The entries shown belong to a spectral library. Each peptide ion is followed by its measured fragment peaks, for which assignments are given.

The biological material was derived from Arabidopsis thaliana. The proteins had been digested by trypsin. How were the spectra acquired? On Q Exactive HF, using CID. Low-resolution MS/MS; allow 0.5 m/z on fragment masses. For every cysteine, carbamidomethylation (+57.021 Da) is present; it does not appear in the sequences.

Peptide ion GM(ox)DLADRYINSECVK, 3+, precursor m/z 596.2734
1051.44;7%[b9] 947.67;4% 938.48;13%[b8] 892.69;4% 850.51;6% 839.64;4%
820.93;9%[b14^2] 793.14;34% 792.24;100%[y13^2] 787.55;7% 783.73;11% 738.52;8%
737.42;25%[y6 13C] 736.41;83%[y6] 735.22;8% 734.51;16%[y12^2] 728.97;6% 719.51;8%
703.51;4% 691.12;4% 679.10;14% 678.31;78%[y11^2] 674.14;4% 643.58;7%
642.67;26%[y10^2] 622.43;19%[y5] 618.32;12% 588.57;14% 587.77;24% 587.04;8%
585.28;6% 584.53;16% 583.42;9%[b10^2] 580.08;5% 579.29;11% 578.28;20%
576.89;6% 575.60;33% 574.69;9% 570.16;7% 564.07;5% 563.34;7%
561.12;4% 557.49;16% 527.52;6% 526.41;91%[b9^2] 518.98;4% 518.03;14%
517.21;19%[y4-H2O or b9-H2O^2] 515.45;5% 513.00;28% 512.28;27% 510.87;5% 504.37;6%[b5]
503.50;5% 494.49;13% 485.93;8% 469.88;10%[b8^2] 461.94;4% 456.07;5%
433.04;8%[b4] 368.54;5% 320.05;8%[b3] 204.76;5%
Assignment confidence: secure

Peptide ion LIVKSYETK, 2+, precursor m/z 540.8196
916.37;15% 888.60;13% 880.74;12% 872.51;12% 855.61;11%[y7 13C] 854.62;40%[y7]
853.22;15% 837.39;13% 834.45;13%[b7 13C] 833.51;75%[b7] 758.92;13% 755.47;14%[y6]
745.65;9% 739.28;11% 731.52;11% 704.39;11%[b6] 701.71;11% 689.68;16%
688.57;10% 686.73;11% 686.09;10% 675.28;11% 669.36;21% 668.54;39%
657.89;10% 645.40;10% 639.40;9% 629.74;14% 627.55;14% 602.09;26%
601.21;33% 593.31;12% 563.93;15% 559.43;10% 534.05;18% 532.00;100%[p-H2O^2]
531.07;35% 529.08;57% 528.14;65% 524.31;22%[b5-NH3] 523.02;46% 521.99;49%
520.21;12% 518.45;17% 515.13;10% 512.38;15% 510.51;15% 506.85;9%
505.99;14% 505.03;10% 504.30;38% 501.76;9% 500.30;17% 494.92;9%
466.23;10% 460.47;9% 457.39;12% 454.22;21%[b4] 427.75;16% 425.01;13%
413.59;15% 409.98;19% 258.04;9% 248.13;46%[y2]
Assignment confidence: probable

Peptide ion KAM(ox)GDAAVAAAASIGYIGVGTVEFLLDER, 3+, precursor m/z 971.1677
1663.62;33% 1501.97;18% 1460.90;19% 1440.32;30% 1392.33;16%[y28^2] 1334.60;24%[y12]
1304.58;33%[b27^2] 1277.62;24%[y11] 1247.84;66% 1246.90;99% 1243.19;18% 1238.30;22%[b26-H2O^2]
1201.39;20% 1191.19;100% 1189.23;32% 1181.72;44%[b25-H2O^2] 1180.87;33% 1180.04;53%
1121.79;41%[y9] 1103.83;17% 1095.58;23% 1091.52;16% 1062.76;17% 1060.82;62%[b23^2]
1051.73;24%[b23-H2O^2] 1046.63;21% 1044.49;31%[b12] 1008.52;22% 996.16;90%[b22^2] 984.85;73%
963.13;20% 953.65;60% 950.21;21% 946.49;26%[b21^2] 939.62;41% 928.56;17%
921.76;27% 921.12;19% 916.69;16% 896.93;20% 896.00;63%[b20^2] 890.60;21%
888.41;27% 877.56;50% 876.63;20% 868.28;44% 867.47;37%[b19^2] 858.74;20%
843.53;16% 836.90;26% 832.69;38% 817.90;35%[b18^2] 801.03;22% 789.49;73%[b17^2]
772.27;16% 736.09;16% 732.71;17%[b16^2] 703.56;18% 684.14;27% 675.01;19%
651.59;24%[b15^2] 623.42;25% 583.35;20% 395.06;18%
Assignment confidence: secure